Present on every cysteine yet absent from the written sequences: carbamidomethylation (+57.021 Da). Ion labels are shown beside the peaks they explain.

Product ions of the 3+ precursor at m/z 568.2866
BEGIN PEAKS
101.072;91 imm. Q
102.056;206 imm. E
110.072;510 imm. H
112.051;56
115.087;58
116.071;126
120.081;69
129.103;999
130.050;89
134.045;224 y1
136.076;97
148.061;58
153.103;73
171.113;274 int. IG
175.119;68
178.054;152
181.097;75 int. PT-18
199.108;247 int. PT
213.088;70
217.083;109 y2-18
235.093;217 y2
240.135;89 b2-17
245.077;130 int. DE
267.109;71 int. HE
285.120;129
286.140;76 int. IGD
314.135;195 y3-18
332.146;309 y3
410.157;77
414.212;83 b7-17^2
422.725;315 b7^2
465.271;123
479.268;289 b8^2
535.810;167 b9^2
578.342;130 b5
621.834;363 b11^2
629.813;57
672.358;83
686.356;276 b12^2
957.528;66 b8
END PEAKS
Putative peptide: KQAIHHEIIGDEPTD (confidence 99%)
Modifications: none | Elemental formula: C73H115N21O26 | Mass error: +3.4 ppm | Matched intensity: 65% | Bond coverage: 8 of 14 | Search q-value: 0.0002 | Observed mass: 1701.838 Da | Residues whose order the peaks leave open: K1-H5, H6-E7, G10-D11

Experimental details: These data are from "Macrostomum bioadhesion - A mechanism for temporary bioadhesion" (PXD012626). Organism(s): Macrostomum lignano. The sample: strain: DV1; material: tail tissue; extract: deglycosylated. The digest was prepared with Lys-N. Setup: Q Exactive, HCD.